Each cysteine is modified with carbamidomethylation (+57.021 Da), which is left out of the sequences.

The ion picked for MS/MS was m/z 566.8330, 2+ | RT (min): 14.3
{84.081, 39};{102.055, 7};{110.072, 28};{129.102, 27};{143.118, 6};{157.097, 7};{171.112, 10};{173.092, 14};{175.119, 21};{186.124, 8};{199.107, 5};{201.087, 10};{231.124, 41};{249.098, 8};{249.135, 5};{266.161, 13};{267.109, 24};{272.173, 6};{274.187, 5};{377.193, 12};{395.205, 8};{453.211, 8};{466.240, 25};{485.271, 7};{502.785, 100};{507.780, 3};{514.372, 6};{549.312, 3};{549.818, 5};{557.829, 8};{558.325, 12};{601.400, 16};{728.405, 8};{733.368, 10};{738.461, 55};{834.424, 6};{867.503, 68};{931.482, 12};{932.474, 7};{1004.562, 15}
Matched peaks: 175.12 is y1 +R; 514.37 is y4 +LLL; 601.40 is y5 +S; 738.46 is y6 +H; 867.50 is y7 +E; 1004.56 is y8 +H; 502.79 is y8^2; 266.16 is b2 +KH; 395.21 is b3 +E; 249.14 is b2-NH3; 377.19 is b3-H2O; 557.83 is prec-H2O^2; 558.33 is prec-NH3^2; 249.10 is internal HE-H2O; 267.11 is internal HE; 84.08 is Imm-K-NH3; 102.06 is Imm-E; 110.07 is Imm-H
Sequence: KHEHSLLLR
Estimated probability: 99%
PTMs: none
Chemical formula: C50H85N17O13
Theoretical neutral mass: 1131.6513 Da
Bonds covered: 6 of 8
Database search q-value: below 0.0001
Species: Nezara viridula
Residues the ladder does not order: none

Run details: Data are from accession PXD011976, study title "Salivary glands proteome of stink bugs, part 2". Taxon: Nezara viridula. Experimental condition: material: salivary glands; sex and stage: mature female; extract: soluble protein extract, trypsin digest. The digestion used trypsin. The mass spectrometer used for acquisition was Q Exactive Plus.